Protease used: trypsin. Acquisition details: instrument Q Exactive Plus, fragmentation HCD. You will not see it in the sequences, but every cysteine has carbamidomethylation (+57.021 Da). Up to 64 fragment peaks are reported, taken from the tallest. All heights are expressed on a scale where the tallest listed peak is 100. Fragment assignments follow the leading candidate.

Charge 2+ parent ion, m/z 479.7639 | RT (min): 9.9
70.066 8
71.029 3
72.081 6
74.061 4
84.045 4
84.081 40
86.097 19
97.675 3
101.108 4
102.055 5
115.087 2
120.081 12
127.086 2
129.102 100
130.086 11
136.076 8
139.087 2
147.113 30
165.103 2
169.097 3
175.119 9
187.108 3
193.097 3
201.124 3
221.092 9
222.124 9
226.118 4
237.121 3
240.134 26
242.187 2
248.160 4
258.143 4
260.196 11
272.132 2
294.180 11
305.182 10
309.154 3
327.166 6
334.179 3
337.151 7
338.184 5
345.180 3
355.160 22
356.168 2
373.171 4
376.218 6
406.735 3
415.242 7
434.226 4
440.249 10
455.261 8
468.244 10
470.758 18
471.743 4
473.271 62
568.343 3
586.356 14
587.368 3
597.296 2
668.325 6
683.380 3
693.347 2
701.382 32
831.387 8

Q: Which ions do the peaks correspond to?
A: [(147.113, "y1"), (248.160, "y2"), (305.182, "y3"), (376.218, "y4"), (473.271, "y5"), (586.356, "y6"), (701.382, "y7"), (415.242, "y8^2"), (258.143, "b2"), (373.171, "b3"), (129.102, "y1-H2O"), (130.086, "y1-NH3"), (455.261, "y5-H2O"), (568.343, "y6-H2O"), (240.134, "b2-H2O"), (355.160, "b3-H2O"), (468.244, "b4-H2O"), (102.055, "a1"), (345.180, "a3"), (470.758, "precursor-H2O^2"), (169.097, "int(PA)"), (226.118, "int(PAG)"), (327.166, "int(PAGT)"), (70.066, "immonium P"), (74.061, "immonium T"), (84.045, "immonium E-H2O"), (84.081, "immonium K-NH3"), (86.097, "immonium L/I"), (101.108, "immonium K")]

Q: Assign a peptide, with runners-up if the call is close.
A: EKDLPAGTK
Confidence in the match: 99%
Close rivals: -

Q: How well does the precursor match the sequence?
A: Error in ppm: +0.1 (calculated m/z 479.7638).

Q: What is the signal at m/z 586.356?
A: m/z 586.356 corresponds to y6, i.e. the last 6 residues (LPAGTK), charge 1+.

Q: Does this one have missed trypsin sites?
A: 1, namely after K2.

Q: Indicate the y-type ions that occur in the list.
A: y1, y2, y3, y4, y5, y6, y7 and y8.